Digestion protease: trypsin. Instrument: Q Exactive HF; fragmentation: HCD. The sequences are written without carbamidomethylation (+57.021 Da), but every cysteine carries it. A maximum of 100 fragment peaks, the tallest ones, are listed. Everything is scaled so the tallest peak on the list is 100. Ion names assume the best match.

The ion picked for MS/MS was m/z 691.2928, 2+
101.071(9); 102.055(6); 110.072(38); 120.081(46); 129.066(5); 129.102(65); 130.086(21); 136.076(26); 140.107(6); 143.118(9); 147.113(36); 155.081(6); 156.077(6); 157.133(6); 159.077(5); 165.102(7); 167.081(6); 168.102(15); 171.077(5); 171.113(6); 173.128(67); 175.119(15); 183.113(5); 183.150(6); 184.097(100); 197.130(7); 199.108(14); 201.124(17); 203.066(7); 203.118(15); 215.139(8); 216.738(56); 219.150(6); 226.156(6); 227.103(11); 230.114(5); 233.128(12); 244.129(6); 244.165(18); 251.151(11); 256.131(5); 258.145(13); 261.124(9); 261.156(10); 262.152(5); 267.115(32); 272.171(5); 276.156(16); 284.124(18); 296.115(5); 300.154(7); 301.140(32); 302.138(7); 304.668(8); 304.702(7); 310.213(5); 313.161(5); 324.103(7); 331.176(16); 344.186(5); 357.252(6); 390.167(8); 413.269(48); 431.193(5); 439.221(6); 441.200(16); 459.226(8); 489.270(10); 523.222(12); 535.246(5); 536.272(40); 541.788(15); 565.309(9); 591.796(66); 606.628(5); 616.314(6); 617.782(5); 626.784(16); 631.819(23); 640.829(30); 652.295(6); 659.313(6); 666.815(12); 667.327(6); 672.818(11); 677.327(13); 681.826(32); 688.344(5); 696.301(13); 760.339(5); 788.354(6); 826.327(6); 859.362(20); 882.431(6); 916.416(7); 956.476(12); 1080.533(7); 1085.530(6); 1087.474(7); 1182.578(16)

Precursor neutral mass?
In daltons, 1380.571, from (m/z − 1.00728) × 2.

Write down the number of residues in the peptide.
The peptide has 9 residues.

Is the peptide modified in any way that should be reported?
Yes, the peptide is modified: oxidation on M1 and succinylation on K3.

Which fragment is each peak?
147.113	y1 +K
276.156	y2 +E
439.221	y3 +Y
536.272	y4 +P
696.301	y5 +C
859.362	y6 +Y
1087.474	y7 +K(succ)
617.782	y8++ +F
523.222	b3 +M(ox)FK(succ)
129.102	y1-H2O
130.086	y1-NH3
258.145	y2-H2O
459.226	b3-CH4SO
267.115	a2
390.167	internal PYE
102.055	imm. E
120.081	imm. F
136.076	imm. Y

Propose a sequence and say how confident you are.
1. M(ox)FK(succ)YCPYEK (99%)

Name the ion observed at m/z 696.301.
The signal at m/z 696.301 corresponds to y5, namely the last 5 residues (CPYEK), charge 1+.

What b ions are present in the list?
b3.